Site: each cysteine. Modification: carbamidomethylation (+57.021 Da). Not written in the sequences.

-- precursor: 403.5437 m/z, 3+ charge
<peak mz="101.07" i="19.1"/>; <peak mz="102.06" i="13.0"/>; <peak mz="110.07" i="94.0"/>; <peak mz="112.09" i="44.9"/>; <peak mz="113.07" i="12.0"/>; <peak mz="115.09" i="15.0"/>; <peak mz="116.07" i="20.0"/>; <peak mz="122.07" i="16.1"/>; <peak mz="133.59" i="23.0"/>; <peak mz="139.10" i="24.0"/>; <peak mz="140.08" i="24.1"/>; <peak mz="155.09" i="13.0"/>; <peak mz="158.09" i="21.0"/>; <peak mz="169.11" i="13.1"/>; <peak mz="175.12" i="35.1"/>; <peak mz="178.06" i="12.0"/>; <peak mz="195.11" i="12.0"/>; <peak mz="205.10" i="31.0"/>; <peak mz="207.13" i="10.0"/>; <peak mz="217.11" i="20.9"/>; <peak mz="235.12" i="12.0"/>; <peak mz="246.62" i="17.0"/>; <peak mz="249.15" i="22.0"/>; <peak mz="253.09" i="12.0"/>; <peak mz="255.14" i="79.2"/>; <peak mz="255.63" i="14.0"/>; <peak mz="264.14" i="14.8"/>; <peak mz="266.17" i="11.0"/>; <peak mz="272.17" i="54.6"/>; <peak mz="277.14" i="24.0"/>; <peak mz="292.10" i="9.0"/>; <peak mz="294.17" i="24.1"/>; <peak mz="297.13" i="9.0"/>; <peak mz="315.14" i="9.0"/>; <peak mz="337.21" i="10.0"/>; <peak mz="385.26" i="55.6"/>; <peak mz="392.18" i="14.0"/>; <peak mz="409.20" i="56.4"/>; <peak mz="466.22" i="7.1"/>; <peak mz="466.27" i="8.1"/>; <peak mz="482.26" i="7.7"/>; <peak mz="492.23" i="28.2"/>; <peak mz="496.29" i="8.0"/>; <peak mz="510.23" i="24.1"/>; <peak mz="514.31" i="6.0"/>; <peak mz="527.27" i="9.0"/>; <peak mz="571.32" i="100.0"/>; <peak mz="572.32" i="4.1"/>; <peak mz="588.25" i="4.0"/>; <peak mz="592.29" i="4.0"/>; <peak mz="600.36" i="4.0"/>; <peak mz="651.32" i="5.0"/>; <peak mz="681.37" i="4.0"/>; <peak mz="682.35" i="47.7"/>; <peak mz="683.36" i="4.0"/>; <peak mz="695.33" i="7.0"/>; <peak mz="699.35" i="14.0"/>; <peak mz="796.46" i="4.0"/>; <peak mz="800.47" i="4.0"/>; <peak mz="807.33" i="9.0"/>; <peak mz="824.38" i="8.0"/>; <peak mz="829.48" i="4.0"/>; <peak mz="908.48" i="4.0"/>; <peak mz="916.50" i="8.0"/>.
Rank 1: RHDTQGELPR, firm
Mods: none; Elemental formula: C49H81N19O17; Monoisotopic mass: 1207.6058 Da; Precursor mass error: +2.9 ppm; Share of listed intensity explained: 65%; Bonds covered: 8 of 9; Residues whose order the peaks leave open: R1-H2
Peak assignments: y1 = 175.12, y2 = 272.17, y3 = 385.26, y5 = 571.32, b2 = 294.17, b3 = 409.20, b3++ = 205.10, b4 = 510.23, b6 = 695.33, y1-NH3 = 158.09, y2-NH3 = 255.14, y4-H2O = 496.29, y6-H2O = 681.37, y6-NH3 = 682.35, b2-NH3 = 277.14, b4-H2O = 492.23, b4-H2O++ = 246.62, b7-NH3 = 807.33, a2 = 266.17, int HD = 253.09, immonium Q = 101.07, immonium E = 102.06, immonium H = 110.07, immonium R-NH3 = 112.09

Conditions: The sample: organism: Hordeum vulgare; material: seed embryo; extract: phosphopeptide enrichment (HAMMOC). Protease used: trypsin. The data come from TripleTOF 5600.